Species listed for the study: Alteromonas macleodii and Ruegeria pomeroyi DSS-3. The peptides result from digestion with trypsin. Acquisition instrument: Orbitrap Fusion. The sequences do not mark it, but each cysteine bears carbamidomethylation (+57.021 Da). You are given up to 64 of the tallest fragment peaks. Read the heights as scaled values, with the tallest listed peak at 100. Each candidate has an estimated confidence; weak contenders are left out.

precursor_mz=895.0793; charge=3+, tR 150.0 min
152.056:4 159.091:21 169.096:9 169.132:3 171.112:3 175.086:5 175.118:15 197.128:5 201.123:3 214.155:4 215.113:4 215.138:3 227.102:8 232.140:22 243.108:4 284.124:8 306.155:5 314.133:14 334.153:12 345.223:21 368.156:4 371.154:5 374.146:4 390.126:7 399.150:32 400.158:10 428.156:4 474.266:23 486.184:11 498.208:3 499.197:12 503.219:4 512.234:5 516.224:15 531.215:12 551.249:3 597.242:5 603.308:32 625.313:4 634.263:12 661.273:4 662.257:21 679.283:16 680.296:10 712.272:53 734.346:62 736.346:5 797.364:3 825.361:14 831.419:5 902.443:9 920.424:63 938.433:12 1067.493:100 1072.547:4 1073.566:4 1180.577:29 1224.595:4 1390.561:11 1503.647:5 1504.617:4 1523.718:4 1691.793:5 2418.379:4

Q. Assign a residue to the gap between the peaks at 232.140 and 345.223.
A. The separation is 113.083, consistent with leucine or isoleucine (L/I) at residue mass 113.084.

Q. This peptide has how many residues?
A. Its length is 24 residues.

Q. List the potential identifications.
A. AAMGNAYPESPADDLIFWMEELGR
Match confidence: 99%

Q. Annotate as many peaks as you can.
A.
| m/z | ion |
|---|---|
| 159.091 | immonium W |
| 169.096 | PA internal |
| 171.112 | LG internal |
| 175.118 | y1 |
| 215.113 | y2-NH3 |
| 227.102 | PE internal |
| 232.140 | y2 |
| 243.108 | GNA internal |
| 284.124 | PAD internal |
| 314.133 | PES internal |
| 334.153 | FW internal |
| 345.223 | y3 |
| 371.154 | SPAD internal |
| 374.146 | AMGN internal |
| 399.150 | PADD internal |
| 428.156 | b5-NH3 |
| 474.266 | y4 |
| 498.208 | b6-H2O |
| 499.197 | b6-NH3 |
| 512.234 | PADDL internal |
| 516.224 | b6 |
| 603.308 | y5 |
| 625.313 | PADDLI internal |
| 661.273 | b7-H2O |
| 662.257 | b7-NH3 |
| 679.283 | b7 |
| 734.346 | y6 |
| 920.424 | y7 |
| 1067.493 | y8 |
| 1180.577 | y9 |
| 1390.561 | b14 |
| 1503.647 | b15 |
| 1523.718 | y12 |
| 1691.793 | y14 |

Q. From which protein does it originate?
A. Fatty oxidation complex, alpha subunit (fabJ-1, Q5LPC8, Ruegeria pomeroyi), residues 570 to 593.

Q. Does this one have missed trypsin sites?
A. No, none.

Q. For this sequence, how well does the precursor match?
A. Computed m/z 895.0771, giving +2.5 ppm error.

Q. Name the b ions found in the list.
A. b6, b7, b14 and b15.